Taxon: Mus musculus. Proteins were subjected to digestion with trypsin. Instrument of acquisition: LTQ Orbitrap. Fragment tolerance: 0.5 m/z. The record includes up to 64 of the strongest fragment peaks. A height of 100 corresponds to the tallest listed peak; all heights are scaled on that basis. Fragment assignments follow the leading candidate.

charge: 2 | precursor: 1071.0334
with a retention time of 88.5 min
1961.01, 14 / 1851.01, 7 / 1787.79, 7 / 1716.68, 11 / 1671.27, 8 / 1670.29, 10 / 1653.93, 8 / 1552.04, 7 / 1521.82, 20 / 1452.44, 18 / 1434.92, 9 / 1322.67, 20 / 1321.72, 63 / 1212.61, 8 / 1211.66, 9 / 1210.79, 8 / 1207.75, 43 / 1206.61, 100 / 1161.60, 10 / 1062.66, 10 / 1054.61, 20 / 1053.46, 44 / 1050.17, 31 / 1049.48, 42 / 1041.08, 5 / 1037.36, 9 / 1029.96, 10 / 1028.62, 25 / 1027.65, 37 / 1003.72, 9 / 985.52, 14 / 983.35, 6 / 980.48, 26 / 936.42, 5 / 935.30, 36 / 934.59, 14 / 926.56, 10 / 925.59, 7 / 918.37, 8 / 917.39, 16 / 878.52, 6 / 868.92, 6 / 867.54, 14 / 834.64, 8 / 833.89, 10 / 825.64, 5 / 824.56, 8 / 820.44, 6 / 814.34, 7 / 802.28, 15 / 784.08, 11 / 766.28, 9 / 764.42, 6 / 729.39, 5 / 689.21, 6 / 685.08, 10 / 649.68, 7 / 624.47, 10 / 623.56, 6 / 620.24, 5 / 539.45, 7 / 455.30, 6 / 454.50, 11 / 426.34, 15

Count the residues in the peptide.
Length: 19 residues.

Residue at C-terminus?
That is arginine (R).

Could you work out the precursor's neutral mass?
The neutral mass is 2140.052 Da, from (m/z − 1.00728) × 2.

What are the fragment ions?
{"426.34": "y4", "539.45": "y5", "766.28": "y7", "867.54": "y8", "980.48": "y9", "1206.61": "y11", "1321.72": "y12", "1434.92": "y13", "1521.82": "y14", "934.59": "y16++", "620.24": "b5", "820.44": "b7", "935.30": "b8", "1161.60": "b10", "1961.01": "b18", "1851.01": "y16-NH3", "925.59": "y16-H2O++", "689.21": "b6-H2O", "802.28": "b7-H2O", "917.39": "b8-H2O", "918.37": "b8-H2O 13C", "936.42": "b8 13C", "1207.75": "y11 13C", "1322.67": "y12 13C"}

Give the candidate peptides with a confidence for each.
TATC(+57.02)WSLDPELTNILASSR(+6.02)
Confidence: secure

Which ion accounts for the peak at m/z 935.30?
m/z 935.30: b8, the first 8 residues (TATCWSLD), charge 1+.

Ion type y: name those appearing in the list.
y4, y5, y7, y8, y9, y11, y12, y13, y14 and y16.

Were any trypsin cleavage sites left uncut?
None were missed.

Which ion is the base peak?
At m/z 1206.61: y11, corresponding to the last 11 residues (PELTNILASSR), charge 1+.